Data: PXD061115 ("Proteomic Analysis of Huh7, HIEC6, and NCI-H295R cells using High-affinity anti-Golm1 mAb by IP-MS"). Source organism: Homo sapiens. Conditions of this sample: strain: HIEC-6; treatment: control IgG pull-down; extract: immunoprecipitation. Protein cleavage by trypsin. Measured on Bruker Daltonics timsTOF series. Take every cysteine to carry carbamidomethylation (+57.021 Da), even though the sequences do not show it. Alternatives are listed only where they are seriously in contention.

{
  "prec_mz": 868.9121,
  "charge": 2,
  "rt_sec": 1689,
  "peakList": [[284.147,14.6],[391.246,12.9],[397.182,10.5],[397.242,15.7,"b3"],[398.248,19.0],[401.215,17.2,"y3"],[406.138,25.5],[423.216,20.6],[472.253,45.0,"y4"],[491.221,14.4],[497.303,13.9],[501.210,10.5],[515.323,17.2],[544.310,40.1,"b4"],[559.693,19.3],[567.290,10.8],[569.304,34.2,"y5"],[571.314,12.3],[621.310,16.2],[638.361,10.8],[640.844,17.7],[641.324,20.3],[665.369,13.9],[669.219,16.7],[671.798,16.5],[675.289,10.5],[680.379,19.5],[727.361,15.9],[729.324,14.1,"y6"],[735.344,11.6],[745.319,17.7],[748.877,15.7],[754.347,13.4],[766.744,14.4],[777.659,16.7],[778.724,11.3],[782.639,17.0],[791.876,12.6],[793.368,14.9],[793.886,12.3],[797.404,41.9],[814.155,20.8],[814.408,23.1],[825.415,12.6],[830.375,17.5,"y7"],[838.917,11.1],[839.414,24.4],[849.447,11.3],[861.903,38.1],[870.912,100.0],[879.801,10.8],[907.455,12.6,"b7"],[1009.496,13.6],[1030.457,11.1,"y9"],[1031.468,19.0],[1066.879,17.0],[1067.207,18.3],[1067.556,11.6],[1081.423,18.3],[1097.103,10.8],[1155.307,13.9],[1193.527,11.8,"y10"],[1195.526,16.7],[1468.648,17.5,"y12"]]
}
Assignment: (ac)-LLQFYAETCPAPER - good, 90%
Modifications: acetylation on the N-terminus | Monoisotopic mass: 1735.8240 Da | Bonds covered: 9 of 13 | Measured neutral mass: 1735.810 Da | Residues whose order the peaks leave open: L1-L2, A6-E7, P12-R14